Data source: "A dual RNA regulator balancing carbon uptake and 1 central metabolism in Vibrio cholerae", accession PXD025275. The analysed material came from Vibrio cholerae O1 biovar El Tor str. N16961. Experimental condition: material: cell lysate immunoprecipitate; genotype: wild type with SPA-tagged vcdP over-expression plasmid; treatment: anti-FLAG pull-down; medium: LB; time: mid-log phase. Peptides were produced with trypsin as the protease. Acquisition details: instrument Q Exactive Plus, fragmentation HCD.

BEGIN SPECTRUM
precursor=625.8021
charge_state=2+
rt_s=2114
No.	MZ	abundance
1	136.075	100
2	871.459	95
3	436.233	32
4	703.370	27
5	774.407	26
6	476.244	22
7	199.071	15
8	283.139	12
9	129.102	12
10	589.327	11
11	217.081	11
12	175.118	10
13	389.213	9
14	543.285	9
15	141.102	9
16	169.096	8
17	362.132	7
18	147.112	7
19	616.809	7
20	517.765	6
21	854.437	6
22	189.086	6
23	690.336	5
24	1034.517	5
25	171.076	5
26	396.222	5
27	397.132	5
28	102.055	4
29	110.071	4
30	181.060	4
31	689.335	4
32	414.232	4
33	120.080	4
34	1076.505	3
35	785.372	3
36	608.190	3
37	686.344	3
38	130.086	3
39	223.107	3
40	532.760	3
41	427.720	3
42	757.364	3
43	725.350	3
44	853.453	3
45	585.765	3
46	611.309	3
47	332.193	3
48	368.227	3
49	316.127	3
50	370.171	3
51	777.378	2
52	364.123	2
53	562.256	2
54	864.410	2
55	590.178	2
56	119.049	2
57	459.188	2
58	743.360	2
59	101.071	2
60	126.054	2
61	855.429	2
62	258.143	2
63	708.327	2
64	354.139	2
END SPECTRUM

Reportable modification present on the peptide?
Modifications to report: none.

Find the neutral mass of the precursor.
Result 1249.590 Da; calc: (m/z − 1.00728) × 2.

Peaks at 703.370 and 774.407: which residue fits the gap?
The step is 71.037; alanine (A) has residue mass 71.037 and matches it.

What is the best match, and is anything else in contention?
ESYPANLSGGQK (99%)

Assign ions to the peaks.
136.075: immonium Y, 871.459: y_9, 436.233: y_9²⁺, 703.370: y_7, 774.407: y_8, 476.244: y_5, 199.071: b_2-H2O, 283.139: int. PAN, 129.102: y_1-H2O, 589.327: y_6, 217.081: b_2, 389.213: y_4, 141.102: int. PA-CO, 169.096: int. PA, 362.132: b_3-H2O, 147.112: y_1, 517.765: y_10²⁺, 854.437: y_9-NH3, 189.086: a_2, 1034.517: y_10, 396.222: int. PANL, 102.055: a_1, 686.344: y_7-NH3, 130.086: y_1-NH3, 427.720: y_9-NH3²⁺, 853.453: y_9-H2O, 332.193: y_3, 459.188: b_4-H2O, 101.071: immonium Q, 258.143: y_2-NH3

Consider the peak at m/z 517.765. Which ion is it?
The peak at m/z 517.765 is the ion y_10²⁺, which here means the last 10 residues (YPANLSGGQK), charge 2+.